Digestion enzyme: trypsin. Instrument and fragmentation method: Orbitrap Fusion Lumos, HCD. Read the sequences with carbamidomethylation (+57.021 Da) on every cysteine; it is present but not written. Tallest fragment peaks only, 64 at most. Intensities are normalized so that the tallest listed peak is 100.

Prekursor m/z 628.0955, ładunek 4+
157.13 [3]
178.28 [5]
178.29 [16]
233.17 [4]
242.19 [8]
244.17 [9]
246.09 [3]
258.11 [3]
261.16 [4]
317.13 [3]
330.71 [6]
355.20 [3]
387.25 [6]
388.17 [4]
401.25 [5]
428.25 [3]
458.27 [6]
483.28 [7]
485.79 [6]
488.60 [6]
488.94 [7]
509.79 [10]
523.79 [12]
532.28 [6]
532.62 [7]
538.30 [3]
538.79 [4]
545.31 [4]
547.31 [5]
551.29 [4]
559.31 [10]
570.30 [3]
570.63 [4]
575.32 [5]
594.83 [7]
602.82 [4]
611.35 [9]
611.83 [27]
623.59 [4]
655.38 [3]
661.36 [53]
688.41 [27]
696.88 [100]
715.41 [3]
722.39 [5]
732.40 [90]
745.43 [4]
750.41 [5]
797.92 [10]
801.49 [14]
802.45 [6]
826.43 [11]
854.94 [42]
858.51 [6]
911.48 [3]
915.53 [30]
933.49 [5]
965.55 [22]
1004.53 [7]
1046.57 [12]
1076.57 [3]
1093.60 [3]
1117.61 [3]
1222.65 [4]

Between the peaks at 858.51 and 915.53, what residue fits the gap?
That is a gap of 57.02, so it matches glycine (G) (residue mass 57.02).

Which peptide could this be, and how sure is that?
IFKGEILGGMAAVEQPEKPAAQPK (prob. 99%)

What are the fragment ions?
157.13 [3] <none>
178.28 [5] <none>
178.29 [16] <none>
233.17 [4] <a2>
242.19 [8] <none>
244.17 [9] <y2>
246.09 [3] <int. GGM>
258.11 [3] <int. EQ>
261.16 [4] <b2>
317.13 [3] <int. GGMA>
330.71 [6] <none>
355.20 [3] <y3-17>
387.25 [6] <none>
388.17 [4] <none>
401.25 [5] <b7(2+)>
428.25 [3] <int. KGEI>
458.27 [6] <b9(2+)>
483.28 [7] <y9(2+)>
485.79 [6] <none>
488.60 [6] <y14(3+)>
488.94 [7] <y14(3+) iso1>
509.79 [10] <none>
523.79 [12] <b10(2+)>
532.28 [6] <y15(3+)>
532.62 [7] <y15(3+) iso1>
538.30 [3] <y10-18(2+)>
538.79 [4] <y10-17(2+)>
545.31 [4] <none>
547.31 [5] <y10(2+)>
551.29 [4] <y16(3+)>
559.31 [10] <b11(2+)>
570.30 [3] <y17(3+)>
570.63 [4] <y17(3+) iso1>
575.32 [5] <b5>
594.83 [7] <b12(2+)>
602.82 [4] <y11-18(2+)>
611.35 [9] <y6>
611.83 [27] <y11(2+)>
623.59 [4] <prec-18(4+)>
655.38 [3] <none>
661.36 [53] <y12(2+)>
688.41 [27] <b6>
696.88 [100] <y13(2+)>
715.41 [3] <none>
722.39 [5] <none>
732.40 [90] <y14(2+)>
745.43 [4] <none>
750.41 [5] <y22(3+)>
797.92 [10] <y15(2+)>
801.49 [14] <b7>
802.45 [6] <none>
826.43 [11] <y16(2+)>
854.94 [42] <y17(2+)>
858.51 [6] <b8>
911.48 [3] <y18(2+)>
915.53 [30] <b9>
933.49 [5] <none>
965.55 [22] <y9>
1004.53 [7] <none>
1046.57 [12] <b10>
1076.57 [3] <y10-17>
1093.60 [3] <y10>
1117.61 [3] <b11>
1222.65 [4] <y11>

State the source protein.
Small ribosomal subunit protein uS3 (rpsC, P0A7V5), residues 202 to 225.